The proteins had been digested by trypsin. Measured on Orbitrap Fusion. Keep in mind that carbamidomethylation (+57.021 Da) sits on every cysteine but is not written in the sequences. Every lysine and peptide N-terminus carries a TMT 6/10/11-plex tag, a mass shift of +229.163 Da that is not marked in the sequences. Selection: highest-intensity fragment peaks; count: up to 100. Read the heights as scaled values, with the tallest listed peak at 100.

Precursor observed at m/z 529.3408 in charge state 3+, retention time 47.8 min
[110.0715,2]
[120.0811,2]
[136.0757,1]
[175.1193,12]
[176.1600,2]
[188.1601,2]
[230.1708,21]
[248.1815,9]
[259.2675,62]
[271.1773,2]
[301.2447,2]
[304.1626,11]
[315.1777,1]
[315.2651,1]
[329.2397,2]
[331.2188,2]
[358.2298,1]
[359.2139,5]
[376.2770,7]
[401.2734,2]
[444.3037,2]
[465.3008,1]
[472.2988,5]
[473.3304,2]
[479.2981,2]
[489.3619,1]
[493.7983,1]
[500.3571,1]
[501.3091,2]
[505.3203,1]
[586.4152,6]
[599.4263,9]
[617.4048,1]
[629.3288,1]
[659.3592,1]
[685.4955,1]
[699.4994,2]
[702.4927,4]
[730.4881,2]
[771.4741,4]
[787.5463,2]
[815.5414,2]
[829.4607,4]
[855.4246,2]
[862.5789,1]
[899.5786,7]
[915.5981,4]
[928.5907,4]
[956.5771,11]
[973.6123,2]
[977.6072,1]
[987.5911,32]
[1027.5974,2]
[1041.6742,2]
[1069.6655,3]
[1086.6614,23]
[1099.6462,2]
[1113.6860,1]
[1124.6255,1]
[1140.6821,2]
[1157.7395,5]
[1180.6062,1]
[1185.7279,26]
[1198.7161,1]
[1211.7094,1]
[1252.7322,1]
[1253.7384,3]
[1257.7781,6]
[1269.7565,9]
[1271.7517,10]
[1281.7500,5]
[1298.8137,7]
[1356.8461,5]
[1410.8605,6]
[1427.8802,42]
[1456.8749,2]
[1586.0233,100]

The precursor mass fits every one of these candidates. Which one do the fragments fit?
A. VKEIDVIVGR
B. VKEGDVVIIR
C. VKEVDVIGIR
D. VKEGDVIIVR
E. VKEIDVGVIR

Selected: B, VKEGDVVIIR.

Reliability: high, 99%
Matched peaks: 175.1193 y1, 230.1708 whole tag, 271.1773 y2-NH3, 301.2447 a1, 329.2397 b1, 500.3571 y4, 599.4263 y5, 659.3592 int(KEGD), 771.4741 y7, 787.5463 a3, 815.5414 b3, 987.5911 b5, 1086.6614 b6, 1157.7395 a7, 1185.7279 b7, 1257.7781 y9, 1298.8137 b8